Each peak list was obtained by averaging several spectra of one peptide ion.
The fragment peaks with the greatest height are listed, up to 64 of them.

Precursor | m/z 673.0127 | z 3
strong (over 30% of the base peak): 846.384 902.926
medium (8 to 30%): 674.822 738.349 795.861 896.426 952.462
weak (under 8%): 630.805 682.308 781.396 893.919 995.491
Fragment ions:
781.40	y7
896.43	y8
995.49	y9
630.81	y11^2
738.35	y14^2
795.86	y15^2
846.38	y16^2
902.93	y17^2
952.46	y18^2
893.92	y17-18^2
What it could be:
* IVLTDGASHQVDSSELAFK - 99%
Modified residues: none; Elemental formula: C88H141N23O31; Calculated monoisotopic mass: 2016.0164 Da; Matched intensity: 95%; Residues whose order the peaks leave open: G6-S8, H9-Q10, S13-K19

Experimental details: Taxon: Zea mays. How were the ions fragmented? By CID.